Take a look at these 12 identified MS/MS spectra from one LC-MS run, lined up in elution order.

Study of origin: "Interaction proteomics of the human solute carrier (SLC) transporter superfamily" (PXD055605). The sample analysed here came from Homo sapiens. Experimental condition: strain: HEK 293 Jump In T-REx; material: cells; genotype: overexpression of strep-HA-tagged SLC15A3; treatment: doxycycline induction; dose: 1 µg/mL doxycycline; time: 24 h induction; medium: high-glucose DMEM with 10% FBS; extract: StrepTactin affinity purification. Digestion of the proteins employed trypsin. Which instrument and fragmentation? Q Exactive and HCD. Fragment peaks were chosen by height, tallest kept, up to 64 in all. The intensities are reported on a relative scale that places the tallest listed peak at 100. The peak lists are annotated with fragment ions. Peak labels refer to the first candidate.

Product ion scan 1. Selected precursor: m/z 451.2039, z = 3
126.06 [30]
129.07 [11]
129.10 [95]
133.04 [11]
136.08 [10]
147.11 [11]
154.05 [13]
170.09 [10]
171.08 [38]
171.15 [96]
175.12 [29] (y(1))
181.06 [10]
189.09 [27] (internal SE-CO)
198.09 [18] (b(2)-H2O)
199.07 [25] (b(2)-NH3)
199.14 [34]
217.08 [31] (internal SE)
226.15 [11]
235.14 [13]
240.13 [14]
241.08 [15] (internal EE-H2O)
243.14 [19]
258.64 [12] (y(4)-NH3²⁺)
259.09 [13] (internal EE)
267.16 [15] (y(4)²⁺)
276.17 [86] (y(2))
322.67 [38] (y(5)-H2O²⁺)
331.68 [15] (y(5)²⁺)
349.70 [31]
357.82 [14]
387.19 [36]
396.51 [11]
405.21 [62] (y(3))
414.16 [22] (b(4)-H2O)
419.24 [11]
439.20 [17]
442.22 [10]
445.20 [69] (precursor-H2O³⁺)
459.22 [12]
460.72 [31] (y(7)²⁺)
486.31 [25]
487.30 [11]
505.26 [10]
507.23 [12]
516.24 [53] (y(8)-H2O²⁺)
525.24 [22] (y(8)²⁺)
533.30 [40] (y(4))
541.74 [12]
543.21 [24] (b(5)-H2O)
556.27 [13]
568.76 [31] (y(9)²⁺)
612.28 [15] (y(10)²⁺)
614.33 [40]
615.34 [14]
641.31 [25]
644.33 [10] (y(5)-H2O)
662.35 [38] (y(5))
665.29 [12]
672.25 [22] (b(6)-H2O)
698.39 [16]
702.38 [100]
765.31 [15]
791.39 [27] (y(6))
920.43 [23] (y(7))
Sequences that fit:
#1 QSSEEEEKETR	99%
Precursor mass error: -0.0 ppm; Intensity explained: 48%; Cleavages seen: 10 of 10

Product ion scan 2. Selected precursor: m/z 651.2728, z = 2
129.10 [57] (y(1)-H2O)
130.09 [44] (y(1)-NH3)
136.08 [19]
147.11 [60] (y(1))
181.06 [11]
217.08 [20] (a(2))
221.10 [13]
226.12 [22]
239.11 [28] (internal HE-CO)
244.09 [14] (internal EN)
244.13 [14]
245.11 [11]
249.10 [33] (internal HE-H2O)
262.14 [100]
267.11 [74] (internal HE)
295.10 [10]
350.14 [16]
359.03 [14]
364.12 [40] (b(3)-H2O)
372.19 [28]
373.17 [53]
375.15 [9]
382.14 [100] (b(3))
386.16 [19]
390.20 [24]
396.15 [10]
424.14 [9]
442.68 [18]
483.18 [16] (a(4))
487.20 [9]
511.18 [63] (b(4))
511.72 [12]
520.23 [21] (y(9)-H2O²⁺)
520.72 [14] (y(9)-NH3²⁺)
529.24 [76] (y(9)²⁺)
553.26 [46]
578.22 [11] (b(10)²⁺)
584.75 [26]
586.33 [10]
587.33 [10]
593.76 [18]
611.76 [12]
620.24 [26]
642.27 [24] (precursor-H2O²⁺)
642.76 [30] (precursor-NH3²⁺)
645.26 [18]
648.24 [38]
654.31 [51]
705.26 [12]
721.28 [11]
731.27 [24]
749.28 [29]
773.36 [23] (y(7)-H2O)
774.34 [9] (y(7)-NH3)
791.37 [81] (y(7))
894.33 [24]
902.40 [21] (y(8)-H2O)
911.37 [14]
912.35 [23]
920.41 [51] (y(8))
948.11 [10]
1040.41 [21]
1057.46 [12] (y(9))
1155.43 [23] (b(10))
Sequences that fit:
#1 EDHENSQNNSK	90%
Precursor mass error: +2.4 ppm; Intensity explained: 53%; Cleavages seen: 4 of 10

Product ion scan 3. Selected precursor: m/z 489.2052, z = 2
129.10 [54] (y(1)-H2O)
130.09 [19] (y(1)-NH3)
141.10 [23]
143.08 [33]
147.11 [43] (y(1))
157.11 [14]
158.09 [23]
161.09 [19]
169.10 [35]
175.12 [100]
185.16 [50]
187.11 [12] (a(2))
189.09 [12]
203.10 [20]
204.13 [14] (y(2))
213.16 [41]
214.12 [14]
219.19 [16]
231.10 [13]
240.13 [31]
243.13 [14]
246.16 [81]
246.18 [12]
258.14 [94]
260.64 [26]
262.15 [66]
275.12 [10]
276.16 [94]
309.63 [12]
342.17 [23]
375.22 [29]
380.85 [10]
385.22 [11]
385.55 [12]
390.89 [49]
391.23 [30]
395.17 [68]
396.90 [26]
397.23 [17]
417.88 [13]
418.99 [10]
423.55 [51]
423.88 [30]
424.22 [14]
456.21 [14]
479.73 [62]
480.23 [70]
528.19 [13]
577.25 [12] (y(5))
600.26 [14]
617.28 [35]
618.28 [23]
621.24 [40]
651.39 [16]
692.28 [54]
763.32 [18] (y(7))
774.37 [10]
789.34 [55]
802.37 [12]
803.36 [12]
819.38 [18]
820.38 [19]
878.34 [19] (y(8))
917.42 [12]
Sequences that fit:
#1 VDGEDEEGK	90%
Precursor mass error: -2.7 ppm; Intensity explained: 10%; Cleavages seen: 5 of 8

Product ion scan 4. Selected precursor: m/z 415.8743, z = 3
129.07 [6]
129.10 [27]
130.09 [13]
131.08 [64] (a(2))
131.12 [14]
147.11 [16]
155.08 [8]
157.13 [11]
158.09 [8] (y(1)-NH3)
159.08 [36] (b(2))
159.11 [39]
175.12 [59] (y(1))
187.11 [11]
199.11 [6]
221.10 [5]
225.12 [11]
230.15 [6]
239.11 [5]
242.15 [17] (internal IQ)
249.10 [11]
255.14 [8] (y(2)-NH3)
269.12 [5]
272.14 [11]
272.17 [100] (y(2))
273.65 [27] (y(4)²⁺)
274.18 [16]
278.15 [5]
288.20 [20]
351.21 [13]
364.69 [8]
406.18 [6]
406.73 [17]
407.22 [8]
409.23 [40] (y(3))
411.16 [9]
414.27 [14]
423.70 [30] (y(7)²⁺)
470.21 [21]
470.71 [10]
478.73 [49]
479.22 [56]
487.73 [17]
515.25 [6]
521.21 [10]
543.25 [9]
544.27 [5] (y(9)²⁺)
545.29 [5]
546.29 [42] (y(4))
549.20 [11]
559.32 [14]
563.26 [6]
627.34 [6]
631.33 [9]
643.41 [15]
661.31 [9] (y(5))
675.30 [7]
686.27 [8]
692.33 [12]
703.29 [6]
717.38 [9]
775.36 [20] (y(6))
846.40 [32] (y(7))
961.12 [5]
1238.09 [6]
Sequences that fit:
#1 SAIQANDHHPR	99%
Precursor mass error: +0.0 ppm; Intensity explained: 45%; Cleavages seen: 8 of 10

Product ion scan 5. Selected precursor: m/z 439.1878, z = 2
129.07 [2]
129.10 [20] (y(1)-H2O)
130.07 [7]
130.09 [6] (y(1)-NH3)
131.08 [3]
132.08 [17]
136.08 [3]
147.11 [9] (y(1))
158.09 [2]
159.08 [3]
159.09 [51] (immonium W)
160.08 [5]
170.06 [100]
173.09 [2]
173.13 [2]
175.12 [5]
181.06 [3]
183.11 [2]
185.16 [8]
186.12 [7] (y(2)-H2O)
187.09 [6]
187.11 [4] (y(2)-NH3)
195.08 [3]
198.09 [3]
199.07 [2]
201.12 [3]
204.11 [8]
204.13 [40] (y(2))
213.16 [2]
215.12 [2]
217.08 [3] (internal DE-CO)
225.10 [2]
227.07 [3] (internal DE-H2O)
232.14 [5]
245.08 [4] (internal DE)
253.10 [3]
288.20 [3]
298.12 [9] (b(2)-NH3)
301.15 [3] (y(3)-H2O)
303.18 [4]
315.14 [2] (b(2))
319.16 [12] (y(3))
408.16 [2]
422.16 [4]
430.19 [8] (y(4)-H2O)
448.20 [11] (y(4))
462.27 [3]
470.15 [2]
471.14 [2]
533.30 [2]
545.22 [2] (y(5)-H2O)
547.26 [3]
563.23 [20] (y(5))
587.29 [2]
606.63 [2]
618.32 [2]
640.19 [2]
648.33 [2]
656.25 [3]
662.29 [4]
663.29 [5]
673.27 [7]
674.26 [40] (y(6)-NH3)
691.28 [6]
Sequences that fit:
#1 WQDEDGK	99%
Precursor mass error: -0.4 ppm; Intensity explained: 49%; Cleavages seen: 5 of 6

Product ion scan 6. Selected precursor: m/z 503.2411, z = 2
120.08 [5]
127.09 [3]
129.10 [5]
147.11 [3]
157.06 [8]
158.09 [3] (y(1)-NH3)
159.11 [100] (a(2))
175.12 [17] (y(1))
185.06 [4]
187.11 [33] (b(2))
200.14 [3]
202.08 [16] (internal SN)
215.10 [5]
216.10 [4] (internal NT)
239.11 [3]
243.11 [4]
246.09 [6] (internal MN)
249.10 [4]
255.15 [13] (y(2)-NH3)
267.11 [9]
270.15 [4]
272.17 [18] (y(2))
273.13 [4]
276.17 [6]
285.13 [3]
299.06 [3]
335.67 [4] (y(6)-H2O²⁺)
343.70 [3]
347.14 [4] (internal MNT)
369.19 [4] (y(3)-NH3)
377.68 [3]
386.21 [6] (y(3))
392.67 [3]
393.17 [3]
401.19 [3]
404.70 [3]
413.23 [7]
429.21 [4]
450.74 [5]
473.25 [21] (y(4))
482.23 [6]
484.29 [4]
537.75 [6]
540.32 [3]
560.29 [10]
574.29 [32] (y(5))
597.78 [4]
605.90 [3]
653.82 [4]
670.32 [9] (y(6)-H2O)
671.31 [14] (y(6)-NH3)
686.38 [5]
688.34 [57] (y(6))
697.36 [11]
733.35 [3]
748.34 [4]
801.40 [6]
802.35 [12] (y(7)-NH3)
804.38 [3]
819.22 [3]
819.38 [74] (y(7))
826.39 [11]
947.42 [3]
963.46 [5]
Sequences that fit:
#1 SVMNTSNPR	99%
Precursor mass error: -3.3 ppm; Intensity explained: 69%; Cleavages seen: 7 of 8

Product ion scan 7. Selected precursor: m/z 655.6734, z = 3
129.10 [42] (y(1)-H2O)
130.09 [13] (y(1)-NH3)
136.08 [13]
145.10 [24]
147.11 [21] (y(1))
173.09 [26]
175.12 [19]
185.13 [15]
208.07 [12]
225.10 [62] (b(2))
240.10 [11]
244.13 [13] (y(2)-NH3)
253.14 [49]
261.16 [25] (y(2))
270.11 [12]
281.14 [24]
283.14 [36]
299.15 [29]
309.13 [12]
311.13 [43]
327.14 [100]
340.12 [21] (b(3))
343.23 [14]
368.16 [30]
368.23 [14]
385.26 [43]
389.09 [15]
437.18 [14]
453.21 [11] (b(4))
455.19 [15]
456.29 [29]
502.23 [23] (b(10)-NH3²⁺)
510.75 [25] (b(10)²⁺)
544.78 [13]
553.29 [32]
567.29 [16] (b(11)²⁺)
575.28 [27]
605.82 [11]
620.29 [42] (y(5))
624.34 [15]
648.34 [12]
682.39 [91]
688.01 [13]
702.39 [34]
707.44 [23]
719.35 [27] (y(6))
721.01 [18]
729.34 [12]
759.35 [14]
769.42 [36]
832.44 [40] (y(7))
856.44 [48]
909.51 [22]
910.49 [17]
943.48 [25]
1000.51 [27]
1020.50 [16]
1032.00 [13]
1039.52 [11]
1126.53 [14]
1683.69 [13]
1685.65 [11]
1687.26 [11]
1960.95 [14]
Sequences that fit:
#1 SHDLKPNGGNILVTEENK	99%
Precursor mass error: +1.0 ppm; Intensity explained: 24%; Cleavages seen: 9 of 17

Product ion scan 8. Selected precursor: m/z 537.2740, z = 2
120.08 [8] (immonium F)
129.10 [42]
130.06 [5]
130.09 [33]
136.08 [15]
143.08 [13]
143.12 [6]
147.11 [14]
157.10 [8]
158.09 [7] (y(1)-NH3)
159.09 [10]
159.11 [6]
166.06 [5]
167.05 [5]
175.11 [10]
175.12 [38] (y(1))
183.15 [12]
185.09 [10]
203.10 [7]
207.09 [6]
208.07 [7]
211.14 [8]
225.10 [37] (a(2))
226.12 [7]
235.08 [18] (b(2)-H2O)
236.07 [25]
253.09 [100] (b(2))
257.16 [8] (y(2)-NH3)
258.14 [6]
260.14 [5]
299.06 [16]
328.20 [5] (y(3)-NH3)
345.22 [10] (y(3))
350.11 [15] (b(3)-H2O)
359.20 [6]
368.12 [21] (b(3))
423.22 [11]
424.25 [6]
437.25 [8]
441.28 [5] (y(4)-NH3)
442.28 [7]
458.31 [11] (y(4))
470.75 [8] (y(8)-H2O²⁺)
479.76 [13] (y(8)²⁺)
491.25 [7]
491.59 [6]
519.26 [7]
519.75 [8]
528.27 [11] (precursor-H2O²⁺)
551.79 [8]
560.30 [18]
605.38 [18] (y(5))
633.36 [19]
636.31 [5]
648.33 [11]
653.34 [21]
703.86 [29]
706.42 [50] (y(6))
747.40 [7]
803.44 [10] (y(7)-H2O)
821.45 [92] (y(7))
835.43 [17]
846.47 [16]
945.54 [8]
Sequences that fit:
#1 DHDTFLAVR	99%
Precursor mass error: +3.1 ppm; Intensity explained: 49%; Cleavages seen: 7 of 8

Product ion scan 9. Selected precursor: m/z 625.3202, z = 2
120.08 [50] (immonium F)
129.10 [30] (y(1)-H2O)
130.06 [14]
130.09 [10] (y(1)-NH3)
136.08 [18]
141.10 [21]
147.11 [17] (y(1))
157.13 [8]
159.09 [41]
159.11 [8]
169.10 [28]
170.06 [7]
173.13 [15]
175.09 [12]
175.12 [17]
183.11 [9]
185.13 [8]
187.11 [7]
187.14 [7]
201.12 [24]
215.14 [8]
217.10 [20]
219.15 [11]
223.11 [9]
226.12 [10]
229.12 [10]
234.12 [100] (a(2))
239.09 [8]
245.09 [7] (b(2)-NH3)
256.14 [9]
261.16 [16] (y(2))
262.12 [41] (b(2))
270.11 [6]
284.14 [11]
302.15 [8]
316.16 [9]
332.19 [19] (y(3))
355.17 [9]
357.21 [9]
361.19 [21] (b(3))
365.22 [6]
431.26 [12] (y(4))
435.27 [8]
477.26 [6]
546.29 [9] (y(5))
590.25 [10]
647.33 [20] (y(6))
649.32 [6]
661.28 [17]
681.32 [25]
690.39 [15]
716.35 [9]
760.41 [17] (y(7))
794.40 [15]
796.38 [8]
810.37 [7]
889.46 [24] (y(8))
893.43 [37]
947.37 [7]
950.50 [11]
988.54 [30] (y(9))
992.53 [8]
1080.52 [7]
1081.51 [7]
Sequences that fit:
#1 NFVELTDVANK	90%
Precursor mass error: -7.3 ppm; Intensity explained: 42%; Cleavages seen: 9 of 10

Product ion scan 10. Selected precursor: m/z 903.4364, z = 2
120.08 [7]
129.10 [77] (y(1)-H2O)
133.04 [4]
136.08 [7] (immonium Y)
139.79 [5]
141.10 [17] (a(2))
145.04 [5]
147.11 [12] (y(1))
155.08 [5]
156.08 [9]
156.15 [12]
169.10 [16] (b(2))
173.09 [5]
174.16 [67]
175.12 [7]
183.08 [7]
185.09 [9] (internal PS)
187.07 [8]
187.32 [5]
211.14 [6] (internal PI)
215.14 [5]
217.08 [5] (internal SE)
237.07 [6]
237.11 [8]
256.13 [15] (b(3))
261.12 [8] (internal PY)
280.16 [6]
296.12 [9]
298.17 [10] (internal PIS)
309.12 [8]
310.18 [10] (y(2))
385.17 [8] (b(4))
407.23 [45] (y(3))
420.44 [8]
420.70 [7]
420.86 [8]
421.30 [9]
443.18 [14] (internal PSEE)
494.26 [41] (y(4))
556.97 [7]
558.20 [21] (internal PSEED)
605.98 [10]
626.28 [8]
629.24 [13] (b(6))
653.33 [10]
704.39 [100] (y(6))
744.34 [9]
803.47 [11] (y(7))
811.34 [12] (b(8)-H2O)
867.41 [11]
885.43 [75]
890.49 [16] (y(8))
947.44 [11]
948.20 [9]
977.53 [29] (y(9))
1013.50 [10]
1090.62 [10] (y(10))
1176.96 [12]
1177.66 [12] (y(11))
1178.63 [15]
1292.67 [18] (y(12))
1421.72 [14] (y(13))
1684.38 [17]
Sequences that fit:
#1 APSEEDSLSSVPISPYK	90%
Precursor mass error: -8.2 ppm; Intensity explained: 57%; Cleavages seen: 14 of 16

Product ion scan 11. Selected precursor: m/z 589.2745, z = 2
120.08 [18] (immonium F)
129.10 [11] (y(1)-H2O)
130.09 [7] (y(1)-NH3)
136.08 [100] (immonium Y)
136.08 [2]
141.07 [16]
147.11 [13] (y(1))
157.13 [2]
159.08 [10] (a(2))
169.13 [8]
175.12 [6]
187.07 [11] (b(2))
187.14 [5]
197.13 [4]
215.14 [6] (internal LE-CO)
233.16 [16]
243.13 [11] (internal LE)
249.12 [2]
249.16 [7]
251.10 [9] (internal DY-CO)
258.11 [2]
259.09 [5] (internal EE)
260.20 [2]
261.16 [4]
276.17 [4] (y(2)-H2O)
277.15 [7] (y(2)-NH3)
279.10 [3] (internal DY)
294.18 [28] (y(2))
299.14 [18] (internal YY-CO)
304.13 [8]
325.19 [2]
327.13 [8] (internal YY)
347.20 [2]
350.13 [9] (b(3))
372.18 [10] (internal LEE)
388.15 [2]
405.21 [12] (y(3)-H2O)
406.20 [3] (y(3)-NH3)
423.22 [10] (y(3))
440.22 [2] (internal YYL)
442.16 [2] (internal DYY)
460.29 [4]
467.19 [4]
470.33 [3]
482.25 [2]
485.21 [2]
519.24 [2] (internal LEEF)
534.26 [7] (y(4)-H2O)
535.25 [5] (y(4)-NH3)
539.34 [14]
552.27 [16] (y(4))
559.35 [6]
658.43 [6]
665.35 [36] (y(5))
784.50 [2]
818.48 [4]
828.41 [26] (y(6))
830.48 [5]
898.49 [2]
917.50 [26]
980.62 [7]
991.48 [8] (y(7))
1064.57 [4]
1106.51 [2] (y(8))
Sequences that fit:
#1 ADYYLEEFK	99%
Precursor mass error: +0.5 ppm; Intensity explained: 70%; Cleavages seen: 8 of 8

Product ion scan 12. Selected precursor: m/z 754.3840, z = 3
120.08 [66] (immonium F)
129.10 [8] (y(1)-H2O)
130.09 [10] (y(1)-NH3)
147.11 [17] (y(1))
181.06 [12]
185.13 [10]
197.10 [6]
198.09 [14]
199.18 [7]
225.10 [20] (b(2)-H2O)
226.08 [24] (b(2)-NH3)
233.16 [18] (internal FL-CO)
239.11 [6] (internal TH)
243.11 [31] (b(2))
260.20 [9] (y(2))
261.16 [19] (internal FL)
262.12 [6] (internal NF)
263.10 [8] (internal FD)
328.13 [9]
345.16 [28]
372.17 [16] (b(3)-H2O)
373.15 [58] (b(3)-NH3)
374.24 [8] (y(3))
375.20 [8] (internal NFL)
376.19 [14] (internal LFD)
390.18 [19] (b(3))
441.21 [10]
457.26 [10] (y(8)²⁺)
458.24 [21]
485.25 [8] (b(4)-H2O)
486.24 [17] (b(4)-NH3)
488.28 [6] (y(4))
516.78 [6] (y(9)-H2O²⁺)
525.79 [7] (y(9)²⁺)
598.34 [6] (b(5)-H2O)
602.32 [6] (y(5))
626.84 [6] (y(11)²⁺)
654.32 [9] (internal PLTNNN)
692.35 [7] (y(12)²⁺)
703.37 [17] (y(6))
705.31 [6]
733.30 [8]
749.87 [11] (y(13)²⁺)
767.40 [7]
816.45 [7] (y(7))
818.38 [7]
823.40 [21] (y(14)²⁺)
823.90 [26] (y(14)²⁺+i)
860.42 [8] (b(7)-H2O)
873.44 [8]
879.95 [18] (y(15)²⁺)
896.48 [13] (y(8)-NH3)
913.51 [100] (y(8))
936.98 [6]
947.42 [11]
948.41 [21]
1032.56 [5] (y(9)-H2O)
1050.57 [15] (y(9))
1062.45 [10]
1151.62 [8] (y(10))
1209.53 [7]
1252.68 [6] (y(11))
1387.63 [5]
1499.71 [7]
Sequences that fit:
#1 QNFLLFDMTTHPLTNNNIK	99%
Precursor mass error: -0.4 ppm; Intensity explained: 76%; Cleavages seen: 17 of 18